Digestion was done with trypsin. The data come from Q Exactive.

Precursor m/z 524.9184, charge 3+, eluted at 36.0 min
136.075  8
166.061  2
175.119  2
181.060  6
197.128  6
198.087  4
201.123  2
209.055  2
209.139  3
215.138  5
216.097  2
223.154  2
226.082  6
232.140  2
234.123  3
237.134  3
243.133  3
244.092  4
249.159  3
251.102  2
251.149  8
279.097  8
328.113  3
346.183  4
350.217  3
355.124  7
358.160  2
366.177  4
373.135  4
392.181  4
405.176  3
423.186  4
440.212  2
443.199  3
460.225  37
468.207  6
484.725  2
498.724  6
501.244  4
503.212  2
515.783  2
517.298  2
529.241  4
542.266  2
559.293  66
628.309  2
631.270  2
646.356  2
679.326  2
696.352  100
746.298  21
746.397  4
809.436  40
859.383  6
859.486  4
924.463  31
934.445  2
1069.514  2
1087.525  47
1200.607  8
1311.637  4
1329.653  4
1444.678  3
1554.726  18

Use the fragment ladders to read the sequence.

The precursor at m/z 524.9184 with charge 3+ has a neutral mass of 1571.733 Da.

y ions read from the C-terminal end; the starting point is water plus a proton (19.018):
y1 175.119: +156.101 = R
y2 232.140: +57.021 = G
y3 346.183: +114.043 = N
y4 460.225: +114.042 = N
y5 559.293: +99.068 = V
y6 696.352: +137.059 = H
y7 809.436: +113.084 = L/I
y8 924.463: +115.027 = D
y9 1087.525: +163.062 = Y
y10 1200.607: +113.082 = L/I
y11 1329.653: +129.046 = E
y12 1444.678: +115.025 = D
Beyond the last y ion, up to the whole peptide (MH+): 128.06 = Q

b ions in order from the N-terminus, measured from a proton (1.007):
b2 244.092: +243.085 = a gap consistent with D + Q, or E + N, or G + W
b3 373.135: +129.043 = E

The match is the peptide QDEIYDIHVNNGR. Its calculated mass is 1571.733 Da. Caveat: nothing in these steps tells L from I.

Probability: 99%
Labelled peaks:
- 136.075: Imm-Y
- 175.119: y1
- 209.139: int. HV-28
- 215.138: int. EI-28
- 216.097: a2
- 223.154: int. IH-28
- 226.082: b2-18
- 232.140: y2
- 237.134: int. HV
- 243.133: int. EI
- 244.092: b2
- 251.102: int. YD-28
- 251.149: int. IH
- 279.097: int. YD
- 346.183: y3
- 350.217: int. IHV
- 355.124: b3-18
- 358.160: int. DEI
- 366.177: int. DIH
- 373.135: b3
- 392.181: int. IYD
- 443.199: y4-17
- 460.225: y4
- 468.207: b4-18
- 498.724: b8-18(2+)
- 529.241: int. YDIH
- 542.266: y5-17
- 559.293: y5
- 631.270: b5-18
- 679.326: y6-17
- 696.352: y6
- 746.298: b6-18
- 809.436: y7
- 859.383: b7-18
- 924.463: y8
- 1069.514: y9-18
- 1087.525: y9
- 1200.607: y10
- 1311.637: y11-18
- 1329.653: y11
- 1444.678: y12